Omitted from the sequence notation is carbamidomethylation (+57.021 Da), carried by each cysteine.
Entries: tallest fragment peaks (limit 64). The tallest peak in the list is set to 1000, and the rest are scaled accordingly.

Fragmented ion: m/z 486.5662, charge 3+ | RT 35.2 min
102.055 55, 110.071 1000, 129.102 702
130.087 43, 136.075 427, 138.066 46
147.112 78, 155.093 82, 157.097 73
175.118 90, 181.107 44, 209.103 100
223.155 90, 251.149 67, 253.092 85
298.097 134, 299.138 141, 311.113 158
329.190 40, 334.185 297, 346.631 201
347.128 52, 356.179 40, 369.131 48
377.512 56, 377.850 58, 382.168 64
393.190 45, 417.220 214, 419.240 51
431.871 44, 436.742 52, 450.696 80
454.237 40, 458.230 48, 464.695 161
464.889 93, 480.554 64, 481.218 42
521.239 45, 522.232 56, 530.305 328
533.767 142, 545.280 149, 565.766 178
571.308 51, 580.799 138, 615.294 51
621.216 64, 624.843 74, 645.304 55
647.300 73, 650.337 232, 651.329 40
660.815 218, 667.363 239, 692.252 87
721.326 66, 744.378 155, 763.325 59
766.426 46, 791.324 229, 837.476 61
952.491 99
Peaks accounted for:
175.12,y1
417.22,y4
530.31,y5
667.36,y6
334.19,y6++
766.43,y7
837.48,y8
419.24,y8++
952.49,y9
545.28,y10++
580.80,y11++
660.82,y12++
298.10,b2
369.13,b3
621.22,b5
311.11,b5++
692.25,b6
346.63,b6++
791.32,b7
464.70,b8++
521.24,b9++
650.34,y6-NH3
763.33,a7
181.11,AH-CO internal
209.10,AH internal
223.16,HL-CO internal
251.15,HL internal
253.09,HD internal
110.07,imm(H)
Proposed sequence: HCAHDAVHLNAGR (99%)
Modified residues: only the fixed ones | Calculated monoisotopic mass: 1456.6742 Da | Mass error: +1.8 ppm | Precursor neutral mass: 1456.677 Da

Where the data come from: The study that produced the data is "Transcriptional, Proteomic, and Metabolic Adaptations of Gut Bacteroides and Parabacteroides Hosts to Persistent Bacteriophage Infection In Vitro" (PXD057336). The protease here was trypsin. The peptide ions were fragmented by HCD; the mass spectrometer was Orbitrap Exploris 480.